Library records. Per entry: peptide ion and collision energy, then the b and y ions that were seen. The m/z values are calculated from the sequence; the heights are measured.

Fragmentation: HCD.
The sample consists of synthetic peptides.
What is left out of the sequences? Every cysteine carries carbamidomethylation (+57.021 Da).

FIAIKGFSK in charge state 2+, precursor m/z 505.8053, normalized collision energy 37
m/z=147.113, relInt=10, ann=y1
m/z=234.145, relInt=14, ann=y2
m/z=261.160, relInt=38, ann=b2
m/z=283.668, relInt=2, ann=y5^2
m/z=332.197, relInt=18, ann=b3
m/z=340.211, relInt=3, ann=y6^2
m/z=375.729, relInt=13, ann=y7^2
m/z=381.213, relInt=10, ann=y3
m/z=432.271, relInt=9, ann=y8^2
m/z=438.235, relInt=60, ann=y4
m/z=566.330, relInt=54, ann=y5
m/z=630.397, relInt=2, ann=b6
m/z=679.414, relInt=25, ann=y6
m/z=750.451, relInt=100, ann=y7
m/z=863.535, relInt=9, ann=y8

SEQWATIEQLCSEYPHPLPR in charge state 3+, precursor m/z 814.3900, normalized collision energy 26
m/z=175.119, relInt=6, ann=y1
m/z=217.082, relInt=29, ann=b2
m/z=272.172, relInt=14, ann=y2
m/z=345.140, relInt=50, ann=b3
m/z=440.245, relInt=6, ann=y7^2
m/z=482.309, relInt=29, ann=y4
m/z=531.220, relInt=24, ann=b4
m/z=602.257, relInt=19, ann=b5
m/z=628.298, relInt=20, ann=y10^2
m/z=684.840, relInt=17, ann=y11^2
m/z=716.420, relInt=22, ann=y6
m/z=748.869, relInt=10, ann=y12^2
m/z=813.391, relInt=69, ann=y13^2
m/z=869.933, relInt=30, ann=y14^2
m/z=920.457, relInt=100, ann=y15^2
m/z=955.975, relInt=78, ann=y16^2
m/z=1049.015, relInt=73, ann=y17^2
m/z=1095.558, relInt=9, ann=y9
m/z=1255.589, relInt=10, ann=y10

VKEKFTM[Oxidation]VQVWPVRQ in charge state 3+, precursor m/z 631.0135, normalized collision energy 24
m/z=147.076, relInt=5, ann=y1
m/z=228.171, relInt=9, ann=b2
m/z=250.153, relInt=11, ann=y4^2
m/z=303.178, relInt=4, ann=y2
m/z=343.193, relInt=18, ann=y5^2
m/z=357.213, relInt=4, ann=b3
m/z=402.246, relInt=4, ann=y3
m/z=440.733, relInt=5, ann=b7^2
m/z=456.756, relInt=4, ann=y7^2
m/z=485.308, relInt=2, ann=b4
m/z=490.268, relInt=12, ann=b8^2
m/z=499.299, relInt=100, ann=y4
m/z=506.290, relInt=2, ann=y8^2
m/z=554.297, relInt=48, ann=b9^2
m/z=603.831, relInt=52, ann=b10^2
m/z=632.377, relInt=2, ann=b5
m/z=685.378, relInt=71, ann=y5
m/z=696.871, relInt=25, ann=b11^2
m/z=767.914, relInt=2, ann=y12^2
m/z=784.446, relInt=39, ann=y6
m/z=832.435, relInt=18, ann=y13^2
m/z=880.460, relInt=5, ann=b7
m/z=896.482, relInt=4, ann=y14^2
m/z=912.505, relInt=9, ann=y7
m/z=979.528, relInt=7, ann=b8
m/z=1107.587, relInt=4, ann=b9
m/z=1206.655, relInt=9, ann=b10

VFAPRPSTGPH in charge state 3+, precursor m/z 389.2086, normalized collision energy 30
m/z=156.077, relInt=29, ann=y1
m/z=247.144, relInt=19, ann=b2
m/z=253.130, relInt=19, ann=y2
m/z=310.151, relInt=8, ann=y3
m/z=318.181, relInt=2, ann=b3
m/z=376.196, relInt=3, ann=y7^2
m/z=411.199, relInt=4, ann=y4
m/z=424.722, relInt=69, ann=y8^2
m/z=460.241, relInt=100, ann=y9^2
m/z=533.775, relInt=65, ann=y10^2
m/z=595.283, relInt=18, ann=y6
m/z=751.385, relInt=3, ann=y7
m/z=848.437, relInt=20, ann=y8
m/z=919.474, relInt=2, ann=y9